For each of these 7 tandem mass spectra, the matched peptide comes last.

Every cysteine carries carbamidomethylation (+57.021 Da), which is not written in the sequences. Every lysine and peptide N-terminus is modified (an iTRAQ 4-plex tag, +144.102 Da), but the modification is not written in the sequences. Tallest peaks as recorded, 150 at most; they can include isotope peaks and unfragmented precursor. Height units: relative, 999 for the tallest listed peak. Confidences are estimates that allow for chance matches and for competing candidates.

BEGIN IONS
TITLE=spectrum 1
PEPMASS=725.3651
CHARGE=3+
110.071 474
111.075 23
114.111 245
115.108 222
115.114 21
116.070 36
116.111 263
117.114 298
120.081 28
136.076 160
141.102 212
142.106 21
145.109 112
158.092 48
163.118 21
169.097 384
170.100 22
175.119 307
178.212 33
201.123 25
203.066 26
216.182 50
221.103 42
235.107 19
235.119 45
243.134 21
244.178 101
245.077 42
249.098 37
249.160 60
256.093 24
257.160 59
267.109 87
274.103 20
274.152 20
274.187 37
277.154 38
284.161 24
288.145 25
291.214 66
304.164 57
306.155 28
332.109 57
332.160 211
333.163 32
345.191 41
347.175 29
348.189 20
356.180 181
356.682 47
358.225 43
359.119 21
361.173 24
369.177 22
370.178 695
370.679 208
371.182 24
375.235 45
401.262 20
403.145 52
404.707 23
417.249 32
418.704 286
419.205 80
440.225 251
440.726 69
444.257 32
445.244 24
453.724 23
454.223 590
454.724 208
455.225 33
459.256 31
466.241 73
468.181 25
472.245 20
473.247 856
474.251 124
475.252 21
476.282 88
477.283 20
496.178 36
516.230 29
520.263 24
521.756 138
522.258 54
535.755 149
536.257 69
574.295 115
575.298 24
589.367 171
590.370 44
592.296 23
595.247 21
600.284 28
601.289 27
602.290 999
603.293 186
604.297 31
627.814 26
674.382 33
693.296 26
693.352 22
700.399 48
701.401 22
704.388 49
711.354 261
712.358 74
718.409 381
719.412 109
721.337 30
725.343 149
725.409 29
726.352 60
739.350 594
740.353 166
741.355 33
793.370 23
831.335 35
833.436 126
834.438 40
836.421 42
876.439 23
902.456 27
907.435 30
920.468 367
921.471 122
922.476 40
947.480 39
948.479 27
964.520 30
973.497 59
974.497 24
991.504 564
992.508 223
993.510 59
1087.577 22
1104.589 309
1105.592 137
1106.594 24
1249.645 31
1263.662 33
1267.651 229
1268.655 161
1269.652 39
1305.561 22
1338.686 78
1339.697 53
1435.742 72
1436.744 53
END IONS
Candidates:
- VNDEHPAYLASDEITTVR, 0.99
Precursor mass error: -1.8 ppm | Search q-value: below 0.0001 | Precursor neutral mass: 2173.073 Da | Residues whose order the peaks leave open: N2-D3
Assigned peaks: 110.071 = imm(H) | 111.075 = imm(H) M+1 | 114.111 = reporter | 115.108 = reporter | 115.114 = reporter | 116.111 = reporter | 117.114 = reporter | 136.076 = imm(Y) | 141.102 = internal PA-CO | 142.106 = internal PA-CO M+1 | 145.109 = intact tag | 158.092 = y(1)-NH3 | 169.097 = internal PA | 170.100 = internal PA M+1 | 175.119 = y(1) | 201.123 = internal TV | 203.066 = internal SD | 216.182 = a(1) | 235.107 = internal AY | 235.119 = internal HP | 243.134 = internal EI | 244.178 = b(1) | 245.077 = internal DE | 249.098 = internal EH-H2O | 249.160 = internal YL-CO | 256.093 = internal ASD-H2O | 257.160 = y(2)-NH3 | 267.109 = internal EH | 274.103 = internal ASD | 274.187 = y(2) | 277.154 = internal YL | 306.155 = internal HPA | 332.109 = internal SDE | 332.160 = internal PAY | 333.163 = internal PAY M+1 | 348.189 = internal AYL | 359.119 = internal NDE | 361.173 = b(5)-H2O^2 | 370.178 = b(5)^2 | 370.679 = b(5)^2 M+1 | 371.182 = b(5)^2 M+2 | 375.235 = y(3) | 403.145 = internal ASDE | 418.704 = b(6)^2 | 419.205 = b(6)^2 M+1 | 445.244 = internal PAYL | 454.223 = b(7)^2 | 454.724 = b(7)^2 M+1 | 455.225 = b(7)^2 M+2 | 459.256 = y(4)-NH3 | 473.247 = b(3) | 474.251 = b(3) M+1 | 475.252 = b(3) M+2 | 476.282 = y(4) | 477.283 = y(4) M+1 | 496.178 = internal NDEH | 535.755 = b(8)^2 | 536.257 = b(8)^2 M+1 | 574.295 = a(4) | 575.298 = a(4) M+1 | 589.367 = y(5) | 590.370 = y(5) M+1 | 592.296 = b(9)^2 | 602.290 = b(4) | 603.293 = b(4) M+1 | 604.297 = b(4) M+2 | 627.814 = b(10)^2 | 700.399 = y(6)-H2O | 701.401 = y(6)-H2O M+1 | 711.354 = a(5) | 712.358 = a(5) M+1 | 718.409 = y(6) | 719.412 = y(6) M+1 | 721.337 = b(5)-H2O | 739.350 = b(5) | 740.353 = b(5) M+1 | 741.355 = b(5) M+2 | 793.370 = b(13)^2 | 833.436 = y(7) | 834.438 = y(7) M+1 | 902.456 = y(8)-H2O | 907.435 = b(7) | 920.468 = y(8) | 921.471 = y(8) M+1 | 922.476 = y(8) M+2 | 973.497 = y(9)-H2O | 974.497 = y(9)-H2O M+1 | 991.504 = y(9) | 992.508 = y(9) M+1 | 993.510 = y(9) M+2 | 1104.589 = y(10) | 1105.592 = y(10) M+1 | 1106.594 = y(10) M+2 | 1249.645 = y(11)-H2O | 1267.651 = y(11) | 1268.655 = y(11) M+1 | 1269.652 = y(11) M+2 | 1338.686 = y(12) | 1339.697 = y(12) M+1 | 1435.742 = y(13) | 1436.744 = y(13) M+1

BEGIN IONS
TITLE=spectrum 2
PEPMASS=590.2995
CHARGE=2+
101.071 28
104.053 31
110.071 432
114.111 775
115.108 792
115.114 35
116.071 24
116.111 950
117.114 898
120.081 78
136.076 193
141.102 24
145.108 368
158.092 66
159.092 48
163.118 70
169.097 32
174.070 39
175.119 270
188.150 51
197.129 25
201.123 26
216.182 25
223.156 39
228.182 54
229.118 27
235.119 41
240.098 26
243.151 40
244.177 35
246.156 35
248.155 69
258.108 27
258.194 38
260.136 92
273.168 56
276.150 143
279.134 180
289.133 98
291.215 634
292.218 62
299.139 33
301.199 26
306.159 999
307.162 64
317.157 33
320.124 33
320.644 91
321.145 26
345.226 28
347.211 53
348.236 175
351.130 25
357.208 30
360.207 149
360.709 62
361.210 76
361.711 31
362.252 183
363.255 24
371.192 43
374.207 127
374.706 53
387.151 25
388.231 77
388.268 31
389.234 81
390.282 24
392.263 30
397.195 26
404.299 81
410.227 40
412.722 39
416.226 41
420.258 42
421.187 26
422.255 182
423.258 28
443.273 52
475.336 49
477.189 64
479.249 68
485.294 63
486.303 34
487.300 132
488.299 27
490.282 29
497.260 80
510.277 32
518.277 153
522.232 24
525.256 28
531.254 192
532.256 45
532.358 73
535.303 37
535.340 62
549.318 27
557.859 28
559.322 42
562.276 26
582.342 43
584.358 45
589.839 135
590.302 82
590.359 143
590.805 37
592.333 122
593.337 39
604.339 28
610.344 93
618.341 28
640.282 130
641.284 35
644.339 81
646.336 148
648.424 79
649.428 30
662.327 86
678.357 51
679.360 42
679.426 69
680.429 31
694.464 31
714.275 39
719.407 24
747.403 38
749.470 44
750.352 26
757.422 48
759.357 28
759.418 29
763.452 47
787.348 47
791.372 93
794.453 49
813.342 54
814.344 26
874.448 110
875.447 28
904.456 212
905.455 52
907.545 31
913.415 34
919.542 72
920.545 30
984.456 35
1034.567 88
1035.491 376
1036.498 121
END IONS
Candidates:
- MLEQLDMR, 0.99
Precursor mass error: -5.5 ppm | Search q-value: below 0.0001 | Precursor neutral mass: 1178.584 Da | Residues whose order the peaks leave open: none
Assigned peaks: 101.071 = imm(Q) | 104.053 = imm(M) | 114.111 = reporter | 115.108 = reporter | 115.114 = reporter | 116.111 = reporter | 117.114 = reporter | 145.108 = intact tag | 158.092 = y(1)-NH3 | 175.119 = y(1) | 248.155 = a(1) | 276.150 = b(1) | 289.133 = y(2)-NH3 | 306.159 = y(2) | 307.162 = y(2) M+1 | 371.192 = internal LEQ | 389.234 = b(2) | 421.187 = y(3) | 490.282 = a(3) | 518.277 = b(3) | 590.302 = p^2 | 590.805 = p^2 M+1 | 618.341 = a(4) | 646.336 = b(4) | 662.327 = y(5) | 759.418 = b(5) | 791.372 = y(6) | 874.448 = b(6) | 875.447 = b(6) M+1 | 904.456 = y(7) | 905.455 = y(7) M+1

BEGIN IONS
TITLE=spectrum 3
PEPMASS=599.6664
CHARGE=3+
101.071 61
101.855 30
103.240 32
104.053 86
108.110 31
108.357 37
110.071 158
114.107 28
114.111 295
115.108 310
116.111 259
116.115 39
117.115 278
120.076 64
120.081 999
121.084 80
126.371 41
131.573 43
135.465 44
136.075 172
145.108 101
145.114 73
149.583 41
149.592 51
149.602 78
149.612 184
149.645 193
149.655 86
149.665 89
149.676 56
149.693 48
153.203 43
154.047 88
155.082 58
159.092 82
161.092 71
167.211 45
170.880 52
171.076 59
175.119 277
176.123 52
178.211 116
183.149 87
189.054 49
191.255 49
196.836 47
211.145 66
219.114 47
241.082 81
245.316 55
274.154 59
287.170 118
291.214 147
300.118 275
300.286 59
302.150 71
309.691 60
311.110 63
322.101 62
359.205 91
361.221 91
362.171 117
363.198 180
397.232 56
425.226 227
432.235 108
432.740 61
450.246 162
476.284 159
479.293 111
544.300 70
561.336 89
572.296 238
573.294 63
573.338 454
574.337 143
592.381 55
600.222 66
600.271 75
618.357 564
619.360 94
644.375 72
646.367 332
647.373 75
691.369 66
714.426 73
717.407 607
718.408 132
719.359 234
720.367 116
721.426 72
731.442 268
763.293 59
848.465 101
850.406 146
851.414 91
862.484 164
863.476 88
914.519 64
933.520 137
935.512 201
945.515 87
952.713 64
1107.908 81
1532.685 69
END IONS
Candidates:
- GFTPVAFAMLGVTSVR, 0.99
Precursor mass error: -0.2 ppm | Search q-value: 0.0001 | Source protein: Rhomboid domain-containing protein 2 (Rhbdd2, Q8VEK2) | Taxon: Mus musculus | Precursor neutral mass: 1795.977 Da | Residues whose order the peaks leave open: G1-T3, P4-V5, V12-T13, S14-V15
Assigned peaks: 104.053 = imm(M) | 114.107 = reporter | 114.111 = reporter | 115.108 = reporter | 116.111 = reporter | 116.115 = reporter | 117.115 = reporter | 120.081 = imm(F) | 121.084 = imm(F) M+1 | 145.108 = intact tag | 175.119 = y(1) | 176.123 = y(1) M+1 | 361.221 = y(3) | 432.235 = b(3)-H2O | 450.246 = b(3) | 561.336 = y(5) | 618.357 = y(6) | 619.360 = y(6) M+1 | 646.367 = b(5) | 647.373 = b(5) M+1 | 717.407 = b(6) | 718.408 = b(6) M+1 | 731.442 = y(7) | 862.484 = y(8) | 933.520 = y(9) | 935.512 = b(8)

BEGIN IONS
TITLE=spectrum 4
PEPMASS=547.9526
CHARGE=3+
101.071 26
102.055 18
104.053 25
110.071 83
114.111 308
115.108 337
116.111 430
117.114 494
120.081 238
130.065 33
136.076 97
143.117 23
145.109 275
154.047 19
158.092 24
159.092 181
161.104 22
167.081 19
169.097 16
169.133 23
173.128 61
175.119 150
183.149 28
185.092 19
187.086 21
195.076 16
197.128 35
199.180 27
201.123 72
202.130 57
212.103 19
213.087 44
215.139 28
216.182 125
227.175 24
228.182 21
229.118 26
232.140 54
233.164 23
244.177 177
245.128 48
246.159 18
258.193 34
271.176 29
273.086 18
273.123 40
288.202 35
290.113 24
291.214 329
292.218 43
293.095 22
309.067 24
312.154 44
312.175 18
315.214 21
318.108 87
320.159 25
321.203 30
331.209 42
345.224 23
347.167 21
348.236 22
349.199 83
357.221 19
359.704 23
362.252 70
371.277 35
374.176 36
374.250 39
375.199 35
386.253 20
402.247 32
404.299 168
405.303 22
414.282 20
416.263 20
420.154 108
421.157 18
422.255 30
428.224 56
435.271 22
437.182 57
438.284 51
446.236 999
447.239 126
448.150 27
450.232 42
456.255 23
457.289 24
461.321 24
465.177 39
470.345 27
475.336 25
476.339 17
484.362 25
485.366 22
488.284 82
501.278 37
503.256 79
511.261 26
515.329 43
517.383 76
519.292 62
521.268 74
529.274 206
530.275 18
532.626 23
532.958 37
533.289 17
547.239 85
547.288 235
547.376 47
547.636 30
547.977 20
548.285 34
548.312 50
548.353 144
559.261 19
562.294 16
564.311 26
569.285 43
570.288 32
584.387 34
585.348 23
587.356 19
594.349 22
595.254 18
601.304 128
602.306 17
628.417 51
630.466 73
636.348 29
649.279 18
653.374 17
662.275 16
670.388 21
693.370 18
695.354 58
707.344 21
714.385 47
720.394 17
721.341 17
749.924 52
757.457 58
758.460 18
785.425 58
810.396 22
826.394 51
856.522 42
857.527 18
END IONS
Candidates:
- TELVTQMMEFIR, 0.90
Precursor mass error: -1.7 ppm | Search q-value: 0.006 | Source protein: Maestro heat-like repeat-containing protein family member 1 (Mroh1, E0CZ22) | Taxon: Mus musculus | Precursor neutral mass: 1640.836 Da | Residues whose order the peaks leave open: T5-Q6
Assigned peaks: 101.071 = imm(Q) | 102.055 = imm(E) | 104.053 = imm(M) | 114.111 = reporter | 115.108 = reporter | 116.111 = reporter | 117.114 = reporter | 120.081 = imm(F) | 145.109 = intact tag | 158.092 = y(1)-NH3 | 175.119 = y(1) | 246.159 = b(1) | 271.176 = y(2)-NH3 | 288.202 = y(2) | 375.199 = b(2) | 435.271 = y(3) | 488.284 = b(3) | 564.311 = y(4) | 587.356 = b(4) | 670.388 = b(5)-H2O | 695.354 = y(5) | 826.394 = y(6)

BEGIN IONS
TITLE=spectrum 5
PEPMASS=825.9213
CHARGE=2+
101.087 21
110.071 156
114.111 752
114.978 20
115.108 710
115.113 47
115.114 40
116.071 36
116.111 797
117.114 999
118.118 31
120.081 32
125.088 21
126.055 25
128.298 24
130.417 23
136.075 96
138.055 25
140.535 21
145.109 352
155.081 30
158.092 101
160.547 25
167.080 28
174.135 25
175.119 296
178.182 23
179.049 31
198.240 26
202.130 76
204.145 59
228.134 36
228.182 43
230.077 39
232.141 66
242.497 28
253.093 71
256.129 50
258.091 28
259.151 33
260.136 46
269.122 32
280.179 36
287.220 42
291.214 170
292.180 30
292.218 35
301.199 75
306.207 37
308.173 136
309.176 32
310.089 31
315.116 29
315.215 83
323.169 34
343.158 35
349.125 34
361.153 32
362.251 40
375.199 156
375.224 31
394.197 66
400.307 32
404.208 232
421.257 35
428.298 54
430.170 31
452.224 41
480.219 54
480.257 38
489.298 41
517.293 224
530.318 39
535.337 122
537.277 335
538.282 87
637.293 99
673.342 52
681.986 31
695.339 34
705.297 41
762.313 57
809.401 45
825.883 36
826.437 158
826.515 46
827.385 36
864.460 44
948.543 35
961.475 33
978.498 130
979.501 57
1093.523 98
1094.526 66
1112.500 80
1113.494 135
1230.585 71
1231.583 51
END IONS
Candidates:
- YLHDNIVDYAQR, 0.99
Precursor mass error: -0.2 ppm | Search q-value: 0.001 | Source protein: 5-phosphohydroxy-L-lysine phospho-lyase (Phykpl, Q8R1K4) | Taxon: Mus musculus | Precursor neutral mass: 1649.828 Da | Residues whose order the peaks leave open: I6-D8, Y9-Q11
Assigned peaks: 110.071 = imm(H) | 114.111 = reporter | 115.108 = reporter | 115.113 = reporter | 115.114 = reporter | 116.111 = reporter | 117.114 = reporter | 118.118 = reporter M+1 | 136.075 = imm(Y) | 145.109 = intact tag | 158.092 = y(1)-NH3 | 175.119 = y(1) | 280.179 = a(1) | 308.173 = b(1) | 309.176 = b(1) M+1 | 343.158 = internal DNI | 421.257 = b(2) | 480.219 = internal LHDN | 530.318 = a(3) | 537.277 = y(4) | 538.282 = y(4) M+1 | 673.342 = b(4) | 864.460 = y(7) | 961.475 = y(8)-NH3 | 978.498 = y(8) | 979.501 = y(8) M+1 | 1093.523 = y(9) | 1094.526 = y(9) M+1 | 1230.585 = y(10) | 1231.583 = y(10) M+1

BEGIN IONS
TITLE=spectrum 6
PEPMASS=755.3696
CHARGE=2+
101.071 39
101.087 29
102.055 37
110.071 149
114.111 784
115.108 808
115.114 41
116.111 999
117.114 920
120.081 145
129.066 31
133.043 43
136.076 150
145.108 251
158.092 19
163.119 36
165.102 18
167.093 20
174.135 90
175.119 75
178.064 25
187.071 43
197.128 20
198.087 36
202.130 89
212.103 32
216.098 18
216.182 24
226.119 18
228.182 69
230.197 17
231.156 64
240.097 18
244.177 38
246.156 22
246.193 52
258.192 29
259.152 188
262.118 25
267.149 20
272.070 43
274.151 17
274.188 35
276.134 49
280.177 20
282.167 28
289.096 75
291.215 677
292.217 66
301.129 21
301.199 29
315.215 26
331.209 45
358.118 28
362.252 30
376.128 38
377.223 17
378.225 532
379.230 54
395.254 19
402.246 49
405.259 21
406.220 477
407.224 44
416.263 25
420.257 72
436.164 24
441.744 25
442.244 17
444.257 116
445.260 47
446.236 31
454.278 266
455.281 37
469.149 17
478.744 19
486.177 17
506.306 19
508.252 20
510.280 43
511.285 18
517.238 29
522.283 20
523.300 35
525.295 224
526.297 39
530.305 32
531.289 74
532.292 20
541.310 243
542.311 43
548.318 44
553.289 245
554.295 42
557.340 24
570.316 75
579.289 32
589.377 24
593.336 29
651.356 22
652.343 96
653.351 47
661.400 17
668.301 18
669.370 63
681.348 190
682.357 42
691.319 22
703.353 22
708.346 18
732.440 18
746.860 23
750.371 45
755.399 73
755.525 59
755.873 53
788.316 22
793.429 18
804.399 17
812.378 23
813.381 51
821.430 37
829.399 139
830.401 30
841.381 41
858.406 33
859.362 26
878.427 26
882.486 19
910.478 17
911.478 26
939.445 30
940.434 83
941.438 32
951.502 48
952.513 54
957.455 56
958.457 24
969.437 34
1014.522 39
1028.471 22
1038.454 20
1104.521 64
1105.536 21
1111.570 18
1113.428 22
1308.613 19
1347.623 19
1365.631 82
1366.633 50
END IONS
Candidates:
- GGFFQCQSYK, 0.99
Precursor mass error: -5.2 ppm | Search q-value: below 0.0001 | Precursor neutral mass: 1508.725 Da | Residues whose order the peaks leave open: none
Assigned peaks: 101.071 = imm(Q) | 114.111 = reporter | 115.108 = reporter | 115.114 = reporter | 116.111 = reporter | 117.114 = reporter | 120.081 = imm(F) | 133.043 = imm(C(cam)) | 136.076 = imm(Y) | 145.108 = intact tag | 174.135 = a(1) | 198.087 = internal QS-H2O | 202.130 = b(1) | 216.098 = internal QS | 231.156 = a(2) | 259.152 = b(2) | 274.188 = y(1)-NH3 | 276.134 = internal FQ | 289.096 = internal QC | 291.215 = y(1) | 292.217 = y(1) M+1 | 358.118 = internal CQS-H2O | 376.128 = internal CQS | 378.225 = a(3) | 379.230 = a(3) M+1 | 406.220 = b(3) | 407.224 = b(3) M+1 | 436.164 = internal FQC | 454.278 = y(2) | 455.281 = y(2) M+1 | 523.300 = y(3)-H2O | 525.295 = a(4) | 526.297 = a(4) M+1 | 541.310 = y(3) | 542.311 = y(3) M+1 | 553.289 = b(4) | 554.295 = b(4) M+1 | 651.356 = y(4)-H2O | 652.343 = y(4)-NH3 | 653.351 = a(5) | 669.370 = y(4) | 681.348 = b(5) | 682.357 = b(5) M+1 | 746.860 = p-NH3^2 | 812.378 = y(5)-NH3 | 813.381 = a(6) | 829.399 = y(5) | 830.401 = y(5) M+1 | 841.381 = b(6) | 939.445 = y(6)-H2O | 940.434 = y(6)-NH3 | 941.438 = a(7) | 957.455 = y(6) | 958.457 = y(6) M+1 | 969.437 = b(7) | 1038.454 = b(8)-H2O | 1104.521 = y(7) | 1308.613 = y(9)

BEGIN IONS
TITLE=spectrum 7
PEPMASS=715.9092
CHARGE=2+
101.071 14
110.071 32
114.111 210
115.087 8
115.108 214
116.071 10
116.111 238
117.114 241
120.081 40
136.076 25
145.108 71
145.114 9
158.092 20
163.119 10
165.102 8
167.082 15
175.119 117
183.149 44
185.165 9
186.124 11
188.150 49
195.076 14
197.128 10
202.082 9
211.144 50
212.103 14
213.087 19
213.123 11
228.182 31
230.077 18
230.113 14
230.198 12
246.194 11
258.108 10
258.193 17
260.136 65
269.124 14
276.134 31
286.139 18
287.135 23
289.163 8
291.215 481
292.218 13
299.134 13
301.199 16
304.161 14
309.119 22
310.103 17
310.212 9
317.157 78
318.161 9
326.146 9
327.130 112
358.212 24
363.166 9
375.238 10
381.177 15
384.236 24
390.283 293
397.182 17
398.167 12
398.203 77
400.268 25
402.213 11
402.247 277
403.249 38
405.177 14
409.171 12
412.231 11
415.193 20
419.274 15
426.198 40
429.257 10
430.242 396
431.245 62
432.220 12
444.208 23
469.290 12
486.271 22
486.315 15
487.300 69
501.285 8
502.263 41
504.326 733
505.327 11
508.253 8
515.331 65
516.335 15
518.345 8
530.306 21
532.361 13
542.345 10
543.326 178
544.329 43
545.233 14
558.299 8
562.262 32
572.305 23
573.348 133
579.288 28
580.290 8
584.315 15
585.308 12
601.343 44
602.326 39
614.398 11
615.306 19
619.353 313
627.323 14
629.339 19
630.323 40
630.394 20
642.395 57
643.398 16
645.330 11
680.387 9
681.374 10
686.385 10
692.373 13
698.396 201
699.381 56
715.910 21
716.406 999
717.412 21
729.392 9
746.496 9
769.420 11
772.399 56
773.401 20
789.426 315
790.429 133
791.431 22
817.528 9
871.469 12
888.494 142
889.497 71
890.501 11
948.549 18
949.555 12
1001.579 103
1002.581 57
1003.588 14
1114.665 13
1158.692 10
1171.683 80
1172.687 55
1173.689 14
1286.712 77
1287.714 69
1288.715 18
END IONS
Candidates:
- DGLIVPIFQER, 0.99
Precursor mass error: -0.9 ppm | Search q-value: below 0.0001 | Source protein: Tissue alpha-L-fucosidase (Fuca1, Q99LJ1) | Taxon: Mus musculus | Precursor neutral mass: 1429.804 Da | Residues whose order the peaks leave open: none
Assigned peaks: 101.071 = imm(Q) | 114.111 = reporter | 115.108 = reporter | 116.111 = reporter | 117.114 = reporter | 120.081 = imm(F) | 145.108 = intact tag | 158.092 = y(1)-NH3 | 175.119 = y(1) | 260.136 = b(1) | 287.135 = y(2)-NH3 | 289.163 = a(2) | 304.161 = y(2) | 310.212 = internal IVP | 317.157 = b(2) | 318.161 = b(2) M+1 | 358.212 = internal PIF | 402.247 = a(3) | 403.249 = a(3) M+1 | 405.177 = internal FQE | 412.231 = b(3)-H2O | 415.193 = y(3)-NH3 | 430.242 = b(3) | 431.245 = b(3) M+1 | 432.220 = y(3) | 486.271 = internal PIFQ | 515.331 = a(4) | 516.335 = a(4) M+1 | 543.326 = b(4) | 544.329 = b(4) M+1 | 562.262 = y(4)-NH3 | 579.288 = y(4) | 580.290 = y(4) M+1 | 614.398 = a(5) | 642.395 = b(5) | 643.398 = b(5) M+1 | 692.373 = y(5) | 715.910 = p^2 | 772.399 = y(6)-NH3 | 773.401 = y(6)-NH3 M+1 | 789.426 = y(6) | 790.429 = y(6) M+1 | 791.431 = y(6) M+2 | 871.469 = y(7)-NH3 | 888.494 = y(7) | 889.497 = y(7) M+1 | 890.501 = y(7) M+2 | 1001.579 = y(8) | 1002.581 = y(8) M+1 | 1003.588 = y(8) M+2 | 1114.665 = y(9) | 1171.683 = y(10) | 1172.687 = y(10) M+1 | 1173.689 = y(10) M+2

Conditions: The sample originates from Mus musculus. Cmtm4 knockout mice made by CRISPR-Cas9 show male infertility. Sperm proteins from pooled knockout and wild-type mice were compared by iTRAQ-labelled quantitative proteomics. The digestion used trypsin. Mass spectrometer used: Q Exactive.